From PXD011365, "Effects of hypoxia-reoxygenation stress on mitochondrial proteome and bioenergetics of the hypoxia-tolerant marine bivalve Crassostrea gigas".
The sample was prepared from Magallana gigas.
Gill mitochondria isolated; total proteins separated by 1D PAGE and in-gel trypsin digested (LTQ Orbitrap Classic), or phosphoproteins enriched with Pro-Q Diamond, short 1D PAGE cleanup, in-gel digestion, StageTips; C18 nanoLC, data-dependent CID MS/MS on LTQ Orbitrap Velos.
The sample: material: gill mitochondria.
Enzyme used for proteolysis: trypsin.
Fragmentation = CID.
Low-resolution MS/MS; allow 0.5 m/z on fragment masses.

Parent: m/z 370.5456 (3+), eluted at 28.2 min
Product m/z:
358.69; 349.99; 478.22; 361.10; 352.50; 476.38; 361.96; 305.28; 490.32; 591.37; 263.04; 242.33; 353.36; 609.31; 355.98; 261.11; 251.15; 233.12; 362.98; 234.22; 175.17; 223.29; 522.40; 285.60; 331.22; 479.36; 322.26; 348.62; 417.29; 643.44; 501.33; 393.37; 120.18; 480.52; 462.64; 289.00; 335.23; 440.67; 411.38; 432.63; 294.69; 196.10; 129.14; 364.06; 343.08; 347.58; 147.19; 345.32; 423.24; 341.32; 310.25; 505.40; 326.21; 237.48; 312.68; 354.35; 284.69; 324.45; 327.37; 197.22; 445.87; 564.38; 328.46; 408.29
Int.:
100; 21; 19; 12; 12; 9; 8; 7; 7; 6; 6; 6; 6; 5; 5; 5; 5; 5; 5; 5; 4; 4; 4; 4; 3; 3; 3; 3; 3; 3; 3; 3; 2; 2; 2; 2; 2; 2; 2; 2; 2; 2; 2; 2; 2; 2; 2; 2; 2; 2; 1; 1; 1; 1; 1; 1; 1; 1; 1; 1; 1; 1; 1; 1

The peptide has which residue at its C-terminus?
Residue: lysine (K).

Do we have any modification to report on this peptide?
None to report.

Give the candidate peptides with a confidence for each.
GKLTTSEFVK (confidence 99%)

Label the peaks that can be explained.
120.18: immonium F | 305.28: y5++ | 349.99: b7-H2O++ | 358.69: b7++ | 393.37: y3 | 501.33: b5 | 522.40: y4 | 609.31: y5